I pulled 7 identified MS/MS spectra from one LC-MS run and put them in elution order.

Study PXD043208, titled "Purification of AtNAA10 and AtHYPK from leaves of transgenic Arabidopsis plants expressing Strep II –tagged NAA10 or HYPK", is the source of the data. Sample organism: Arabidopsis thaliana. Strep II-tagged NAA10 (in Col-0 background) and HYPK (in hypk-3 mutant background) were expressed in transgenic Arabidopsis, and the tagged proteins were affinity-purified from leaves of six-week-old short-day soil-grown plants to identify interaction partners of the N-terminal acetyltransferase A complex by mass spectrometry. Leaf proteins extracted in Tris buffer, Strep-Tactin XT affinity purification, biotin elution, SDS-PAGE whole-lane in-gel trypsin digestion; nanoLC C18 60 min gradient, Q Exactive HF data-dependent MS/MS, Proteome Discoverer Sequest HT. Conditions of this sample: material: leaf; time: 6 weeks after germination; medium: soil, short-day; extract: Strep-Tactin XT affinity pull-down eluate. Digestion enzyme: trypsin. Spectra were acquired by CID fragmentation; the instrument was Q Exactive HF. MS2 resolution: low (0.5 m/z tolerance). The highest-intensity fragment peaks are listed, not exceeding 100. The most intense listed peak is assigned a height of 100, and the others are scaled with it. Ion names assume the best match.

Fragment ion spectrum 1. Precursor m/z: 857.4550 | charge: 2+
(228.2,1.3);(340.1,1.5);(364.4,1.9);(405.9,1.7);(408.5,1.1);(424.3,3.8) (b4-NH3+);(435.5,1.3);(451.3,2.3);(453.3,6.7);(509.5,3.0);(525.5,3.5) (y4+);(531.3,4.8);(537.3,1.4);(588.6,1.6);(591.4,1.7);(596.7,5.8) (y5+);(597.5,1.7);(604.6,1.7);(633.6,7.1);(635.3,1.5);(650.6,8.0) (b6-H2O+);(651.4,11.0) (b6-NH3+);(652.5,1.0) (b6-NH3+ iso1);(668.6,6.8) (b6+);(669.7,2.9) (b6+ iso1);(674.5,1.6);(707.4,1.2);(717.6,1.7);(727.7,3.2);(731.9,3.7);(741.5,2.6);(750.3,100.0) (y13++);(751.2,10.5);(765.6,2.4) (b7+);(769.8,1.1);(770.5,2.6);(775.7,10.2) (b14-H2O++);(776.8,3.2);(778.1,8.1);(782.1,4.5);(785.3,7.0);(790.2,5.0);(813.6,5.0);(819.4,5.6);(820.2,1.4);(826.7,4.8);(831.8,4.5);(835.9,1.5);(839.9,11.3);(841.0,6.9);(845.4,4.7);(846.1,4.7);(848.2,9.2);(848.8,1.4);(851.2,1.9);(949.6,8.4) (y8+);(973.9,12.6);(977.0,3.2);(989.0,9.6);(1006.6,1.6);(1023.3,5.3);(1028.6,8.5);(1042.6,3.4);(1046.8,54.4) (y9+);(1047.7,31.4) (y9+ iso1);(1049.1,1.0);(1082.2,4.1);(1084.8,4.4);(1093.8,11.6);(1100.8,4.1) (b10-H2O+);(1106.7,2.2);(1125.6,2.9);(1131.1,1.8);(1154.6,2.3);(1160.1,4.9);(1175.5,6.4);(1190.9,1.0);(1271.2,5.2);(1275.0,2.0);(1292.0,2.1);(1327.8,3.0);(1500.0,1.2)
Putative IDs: {"SQPQNLPPQQAHQLK": "98%"}
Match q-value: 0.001

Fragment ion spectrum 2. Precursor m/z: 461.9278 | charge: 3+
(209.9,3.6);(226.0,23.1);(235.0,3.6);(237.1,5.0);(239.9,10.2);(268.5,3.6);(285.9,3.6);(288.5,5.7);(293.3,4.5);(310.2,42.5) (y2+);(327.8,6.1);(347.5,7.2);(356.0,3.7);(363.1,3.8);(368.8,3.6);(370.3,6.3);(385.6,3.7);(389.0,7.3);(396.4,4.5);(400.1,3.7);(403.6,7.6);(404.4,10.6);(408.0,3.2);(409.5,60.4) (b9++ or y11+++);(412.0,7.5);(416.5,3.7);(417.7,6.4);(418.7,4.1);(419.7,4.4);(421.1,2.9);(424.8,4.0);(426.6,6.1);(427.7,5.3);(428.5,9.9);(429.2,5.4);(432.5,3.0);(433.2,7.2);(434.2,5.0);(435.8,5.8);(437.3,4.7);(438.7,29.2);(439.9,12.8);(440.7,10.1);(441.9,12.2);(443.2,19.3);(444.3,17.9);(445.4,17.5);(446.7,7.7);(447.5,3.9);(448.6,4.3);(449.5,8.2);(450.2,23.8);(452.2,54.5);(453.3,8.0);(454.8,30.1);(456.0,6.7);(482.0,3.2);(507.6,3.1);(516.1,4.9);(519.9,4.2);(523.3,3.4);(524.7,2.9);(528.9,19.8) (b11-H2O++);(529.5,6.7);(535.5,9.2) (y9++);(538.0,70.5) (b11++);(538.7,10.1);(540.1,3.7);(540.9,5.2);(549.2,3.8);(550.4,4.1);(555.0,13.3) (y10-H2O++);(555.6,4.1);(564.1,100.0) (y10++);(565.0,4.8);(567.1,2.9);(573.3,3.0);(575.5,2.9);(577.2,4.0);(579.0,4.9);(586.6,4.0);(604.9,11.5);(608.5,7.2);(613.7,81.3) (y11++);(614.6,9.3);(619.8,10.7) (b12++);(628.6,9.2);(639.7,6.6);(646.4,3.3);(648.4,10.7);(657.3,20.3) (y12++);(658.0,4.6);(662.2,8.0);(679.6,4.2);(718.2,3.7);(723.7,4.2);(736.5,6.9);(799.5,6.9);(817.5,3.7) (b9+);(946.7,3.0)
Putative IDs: {"ASVGFKAGVKEYK": "99%"}
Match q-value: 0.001

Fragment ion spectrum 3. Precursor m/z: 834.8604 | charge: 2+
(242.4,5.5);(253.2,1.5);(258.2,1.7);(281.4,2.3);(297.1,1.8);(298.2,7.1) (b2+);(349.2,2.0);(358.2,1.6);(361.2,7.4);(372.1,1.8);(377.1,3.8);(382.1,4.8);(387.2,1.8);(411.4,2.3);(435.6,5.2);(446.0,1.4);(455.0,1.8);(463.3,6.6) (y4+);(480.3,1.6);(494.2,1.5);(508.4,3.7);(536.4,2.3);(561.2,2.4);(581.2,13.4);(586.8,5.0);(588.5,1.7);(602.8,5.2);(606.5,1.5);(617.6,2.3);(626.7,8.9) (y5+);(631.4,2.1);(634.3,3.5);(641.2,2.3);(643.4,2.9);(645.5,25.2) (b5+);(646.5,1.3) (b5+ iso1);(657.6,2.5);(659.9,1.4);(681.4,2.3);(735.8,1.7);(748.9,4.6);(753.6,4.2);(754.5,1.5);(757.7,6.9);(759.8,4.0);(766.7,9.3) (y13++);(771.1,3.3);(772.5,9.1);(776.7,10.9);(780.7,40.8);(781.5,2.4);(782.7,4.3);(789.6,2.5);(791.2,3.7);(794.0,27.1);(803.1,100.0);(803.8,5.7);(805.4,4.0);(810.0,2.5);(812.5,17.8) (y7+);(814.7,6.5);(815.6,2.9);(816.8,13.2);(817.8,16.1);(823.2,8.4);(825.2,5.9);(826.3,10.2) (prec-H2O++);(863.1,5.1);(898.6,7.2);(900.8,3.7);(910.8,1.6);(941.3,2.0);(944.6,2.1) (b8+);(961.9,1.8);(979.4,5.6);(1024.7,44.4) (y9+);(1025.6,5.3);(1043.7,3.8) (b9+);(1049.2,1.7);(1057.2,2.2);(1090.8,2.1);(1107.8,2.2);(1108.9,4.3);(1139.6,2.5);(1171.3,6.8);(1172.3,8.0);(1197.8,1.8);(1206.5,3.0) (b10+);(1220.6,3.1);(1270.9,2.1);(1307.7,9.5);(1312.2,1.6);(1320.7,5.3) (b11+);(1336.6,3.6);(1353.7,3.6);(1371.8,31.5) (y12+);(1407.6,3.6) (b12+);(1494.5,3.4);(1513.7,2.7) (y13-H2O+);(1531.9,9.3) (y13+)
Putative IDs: {"HC(cam)SLM(ox)PDSVYNSSR": "99%"}
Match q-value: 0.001

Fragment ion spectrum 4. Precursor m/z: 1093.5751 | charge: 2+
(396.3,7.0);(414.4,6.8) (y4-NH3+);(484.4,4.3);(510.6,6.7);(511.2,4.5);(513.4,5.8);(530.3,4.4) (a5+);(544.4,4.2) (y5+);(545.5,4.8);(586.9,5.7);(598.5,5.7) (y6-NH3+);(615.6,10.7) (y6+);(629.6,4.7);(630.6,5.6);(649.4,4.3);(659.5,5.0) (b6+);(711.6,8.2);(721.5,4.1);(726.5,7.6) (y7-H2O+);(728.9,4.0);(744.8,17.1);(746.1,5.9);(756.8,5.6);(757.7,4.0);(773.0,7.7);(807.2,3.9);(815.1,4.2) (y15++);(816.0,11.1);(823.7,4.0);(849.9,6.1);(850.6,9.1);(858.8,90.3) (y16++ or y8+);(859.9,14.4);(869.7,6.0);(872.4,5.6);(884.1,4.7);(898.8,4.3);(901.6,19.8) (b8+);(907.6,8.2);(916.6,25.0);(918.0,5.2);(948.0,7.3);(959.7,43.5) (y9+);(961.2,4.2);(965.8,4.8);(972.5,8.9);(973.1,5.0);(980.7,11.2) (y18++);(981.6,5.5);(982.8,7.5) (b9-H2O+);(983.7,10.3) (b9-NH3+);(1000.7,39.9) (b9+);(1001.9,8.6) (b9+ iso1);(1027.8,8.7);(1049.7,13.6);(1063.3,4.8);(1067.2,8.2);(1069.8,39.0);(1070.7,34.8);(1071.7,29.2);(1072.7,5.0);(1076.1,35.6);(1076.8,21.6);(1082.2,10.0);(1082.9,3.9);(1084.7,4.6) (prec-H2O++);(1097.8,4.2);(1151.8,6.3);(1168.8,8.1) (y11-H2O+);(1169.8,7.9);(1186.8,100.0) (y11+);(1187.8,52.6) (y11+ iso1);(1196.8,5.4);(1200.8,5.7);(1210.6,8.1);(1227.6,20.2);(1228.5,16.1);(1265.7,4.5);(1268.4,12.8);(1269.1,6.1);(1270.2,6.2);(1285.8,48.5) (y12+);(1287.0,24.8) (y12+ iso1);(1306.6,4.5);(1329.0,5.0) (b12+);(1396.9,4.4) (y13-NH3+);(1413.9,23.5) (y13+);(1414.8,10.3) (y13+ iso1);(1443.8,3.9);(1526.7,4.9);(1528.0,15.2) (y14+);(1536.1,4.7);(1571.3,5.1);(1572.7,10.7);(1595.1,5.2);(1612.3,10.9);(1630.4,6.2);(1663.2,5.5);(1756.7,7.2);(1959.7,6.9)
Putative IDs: {"IIEDSTNKVVQTNEALGQAR": "99%"}
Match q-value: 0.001

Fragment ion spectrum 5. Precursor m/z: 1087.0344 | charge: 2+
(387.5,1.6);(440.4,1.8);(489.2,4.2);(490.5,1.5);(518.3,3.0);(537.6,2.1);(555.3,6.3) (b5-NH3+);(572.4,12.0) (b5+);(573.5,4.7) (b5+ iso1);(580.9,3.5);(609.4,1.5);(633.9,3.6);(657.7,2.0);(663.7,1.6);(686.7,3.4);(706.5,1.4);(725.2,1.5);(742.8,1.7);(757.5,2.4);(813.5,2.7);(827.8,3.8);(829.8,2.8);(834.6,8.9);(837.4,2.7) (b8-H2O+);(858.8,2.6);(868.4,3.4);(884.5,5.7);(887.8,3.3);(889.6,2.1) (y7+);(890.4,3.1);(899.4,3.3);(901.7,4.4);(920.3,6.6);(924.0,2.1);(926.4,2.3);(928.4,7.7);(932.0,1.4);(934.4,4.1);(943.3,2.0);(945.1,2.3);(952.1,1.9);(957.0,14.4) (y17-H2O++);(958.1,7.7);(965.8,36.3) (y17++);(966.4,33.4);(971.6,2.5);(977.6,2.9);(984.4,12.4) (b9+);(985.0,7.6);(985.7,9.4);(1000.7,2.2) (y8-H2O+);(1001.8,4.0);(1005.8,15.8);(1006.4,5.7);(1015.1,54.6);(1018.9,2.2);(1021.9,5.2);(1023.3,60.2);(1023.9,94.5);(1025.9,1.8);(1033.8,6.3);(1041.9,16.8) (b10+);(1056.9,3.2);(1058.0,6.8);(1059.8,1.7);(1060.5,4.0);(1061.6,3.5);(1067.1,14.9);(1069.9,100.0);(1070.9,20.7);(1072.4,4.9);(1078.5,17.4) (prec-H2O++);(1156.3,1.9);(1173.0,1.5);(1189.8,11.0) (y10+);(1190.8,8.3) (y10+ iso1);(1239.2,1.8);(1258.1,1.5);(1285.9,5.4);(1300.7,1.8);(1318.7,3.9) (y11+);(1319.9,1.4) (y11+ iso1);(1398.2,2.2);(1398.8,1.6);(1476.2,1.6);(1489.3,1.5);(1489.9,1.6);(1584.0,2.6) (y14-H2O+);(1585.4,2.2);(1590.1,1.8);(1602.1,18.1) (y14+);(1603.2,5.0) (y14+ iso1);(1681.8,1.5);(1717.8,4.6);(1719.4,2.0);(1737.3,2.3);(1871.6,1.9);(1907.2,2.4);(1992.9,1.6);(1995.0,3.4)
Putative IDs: {"NEGRDLAVEGNEIIREAC(cam)K": "99%"}
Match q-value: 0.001

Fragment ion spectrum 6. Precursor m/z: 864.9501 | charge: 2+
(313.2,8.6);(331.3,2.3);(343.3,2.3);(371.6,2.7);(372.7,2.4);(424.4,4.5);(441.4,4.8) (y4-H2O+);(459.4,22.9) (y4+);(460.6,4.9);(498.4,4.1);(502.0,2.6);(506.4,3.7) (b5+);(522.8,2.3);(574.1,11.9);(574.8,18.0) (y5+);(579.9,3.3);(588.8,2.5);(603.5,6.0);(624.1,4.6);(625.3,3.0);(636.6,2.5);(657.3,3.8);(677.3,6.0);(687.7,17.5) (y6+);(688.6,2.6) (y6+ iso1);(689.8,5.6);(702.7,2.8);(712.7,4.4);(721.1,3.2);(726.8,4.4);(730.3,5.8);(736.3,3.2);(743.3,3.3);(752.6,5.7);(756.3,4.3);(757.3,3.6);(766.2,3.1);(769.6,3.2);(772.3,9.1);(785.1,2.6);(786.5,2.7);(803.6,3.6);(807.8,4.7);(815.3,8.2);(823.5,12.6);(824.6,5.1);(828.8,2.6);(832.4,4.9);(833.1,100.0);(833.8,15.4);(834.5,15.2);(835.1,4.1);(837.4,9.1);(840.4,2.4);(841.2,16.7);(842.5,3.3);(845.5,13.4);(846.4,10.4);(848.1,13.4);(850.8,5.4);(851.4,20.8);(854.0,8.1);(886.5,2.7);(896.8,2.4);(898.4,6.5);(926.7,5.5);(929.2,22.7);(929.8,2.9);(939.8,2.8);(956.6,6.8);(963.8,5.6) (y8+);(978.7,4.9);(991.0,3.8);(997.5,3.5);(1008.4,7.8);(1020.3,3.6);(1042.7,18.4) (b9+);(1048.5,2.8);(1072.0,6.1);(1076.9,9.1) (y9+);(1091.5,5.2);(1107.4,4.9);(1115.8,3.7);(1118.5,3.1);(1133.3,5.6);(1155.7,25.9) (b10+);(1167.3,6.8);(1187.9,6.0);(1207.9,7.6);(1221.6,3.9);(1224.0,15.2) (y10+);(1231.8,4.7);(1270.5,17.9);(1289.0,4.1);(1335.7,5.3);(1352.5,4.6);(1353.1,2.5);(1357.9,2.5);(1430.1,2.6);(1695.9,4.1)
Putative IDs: {"AAYAEM(ox)LYILDPSKK": "99%"}
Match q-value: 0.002

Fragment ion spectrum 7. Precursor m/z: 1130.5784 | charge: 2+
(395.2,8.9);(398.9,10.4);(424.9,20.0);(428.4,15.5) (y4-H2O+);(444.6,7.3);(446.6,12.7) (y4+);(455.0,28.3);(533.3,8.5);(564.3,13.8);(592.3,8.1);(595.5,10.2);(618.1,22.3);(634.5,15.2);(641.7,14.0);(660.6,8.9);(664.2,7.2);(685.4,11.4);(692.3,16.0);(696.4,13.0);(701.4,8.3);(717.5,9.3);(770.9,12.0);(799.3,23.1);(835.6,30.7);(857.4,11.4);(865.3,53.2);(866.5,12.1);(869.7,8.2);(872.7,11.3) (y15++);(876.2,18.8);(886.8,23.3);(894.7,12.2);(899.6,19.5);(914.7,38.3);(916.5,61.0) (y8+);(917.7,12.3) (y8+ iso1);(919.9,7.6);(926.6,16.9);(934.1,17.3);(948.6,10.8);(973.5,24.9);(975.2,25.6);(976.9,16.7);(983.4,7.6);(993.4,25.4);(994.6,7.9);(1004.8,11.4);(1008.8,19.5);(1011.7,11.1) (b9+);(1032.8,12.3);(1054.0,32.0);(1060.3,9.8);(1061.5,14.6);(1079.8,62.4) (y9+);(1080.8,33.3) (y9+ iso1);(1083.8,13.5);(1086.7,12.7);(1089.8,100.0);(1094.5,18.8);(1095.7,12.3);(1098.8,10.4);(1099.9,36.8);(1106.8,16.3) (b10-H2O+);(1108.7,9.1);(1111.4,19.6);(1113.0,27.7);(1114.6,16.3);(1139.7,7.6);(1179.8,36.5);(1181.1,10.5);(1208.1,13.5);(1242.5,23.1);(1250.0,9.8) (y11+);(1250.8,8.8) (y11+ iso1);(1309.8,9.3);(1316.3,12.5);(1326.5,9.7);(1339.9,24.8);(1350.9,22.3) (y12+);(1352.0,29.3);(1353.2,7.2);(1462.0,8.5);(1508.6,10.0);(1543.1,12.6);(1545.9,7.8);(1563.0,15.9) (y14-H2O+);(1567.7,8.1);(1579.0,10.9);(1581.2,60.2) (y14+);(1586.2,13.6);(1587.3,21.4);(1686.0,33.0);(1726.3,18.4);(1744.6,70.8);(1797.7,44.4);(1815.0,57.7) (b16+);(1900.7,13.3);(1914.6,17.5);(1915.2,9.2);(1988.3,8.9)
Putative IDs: {"AAFNLYTETLGYKINDVEAK": "90%"}
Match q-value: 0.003